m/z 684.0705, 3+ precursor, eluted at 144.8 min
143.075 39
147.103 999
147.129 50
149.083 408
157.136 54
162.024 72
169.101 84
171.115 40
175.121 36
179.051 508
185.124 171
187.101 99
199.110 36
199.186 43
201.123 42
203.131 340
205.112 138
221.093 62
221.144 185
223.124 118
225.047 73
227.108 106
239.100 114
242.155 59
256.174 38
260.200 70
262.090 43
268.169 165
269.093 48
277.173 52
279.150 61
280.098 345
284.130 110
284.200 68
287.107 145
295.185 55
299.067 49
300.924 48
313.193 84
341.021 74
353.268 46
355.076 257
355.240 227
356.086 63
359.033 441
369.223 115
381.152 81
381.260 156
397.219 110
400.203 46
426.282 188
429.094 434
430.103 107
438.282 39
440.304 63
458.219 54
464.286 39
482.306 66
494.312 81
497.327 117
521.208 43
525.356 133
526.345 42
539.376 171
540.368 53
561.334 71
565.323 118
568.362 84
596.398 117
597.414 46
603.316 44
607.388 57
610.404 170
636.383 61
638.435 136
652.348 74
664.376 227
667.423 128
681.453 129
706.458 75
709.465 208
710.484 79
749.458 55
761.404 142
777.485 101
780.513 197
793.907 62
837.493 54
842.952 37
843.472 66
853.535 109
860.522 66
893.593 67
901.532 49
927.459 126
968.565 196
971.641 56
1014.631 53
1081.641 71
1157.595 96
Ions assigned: {"y1+ +C[Carbamidomethyl]": 179.05, "y2+ +T": 280.10, "y3+ +T": 381.15, "y7+": 761.40, "y11+": 1157.60, "b3+ +IAV": 284.20, "b4+ +A": 355.24, "b7+ +LAV": 638.44, "b8+ +A": 709.47, "b9+ +A": 780.51, "b10+ +I": 893.59, "y2-H2O+": 262.09, "a2+": 157.14}
Best candidate: IAVALAVAAIPEGLPAVITTC[Carbamidomethyl]
Chance of being right: 90%
Molecular formula: C93H160N22O27S
Monoisotopic mass: 2049.1544 Da
Error: +17.2 ppm
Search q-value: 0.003
Measured neutral mass: 2049.190 Da
Peptide ends: one end was not made by the enzyme
Residues whose order the peaks leave open: I1-V3, L5-V7, P11-L14, P15-I18

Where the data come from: Sample organism: Homo sapiens. Sample details: strain: HK-2; material: cells; treatment: sodium oxalate. Protease: trypsin. How were the spectra acquired? On Q Exactive, using HCD.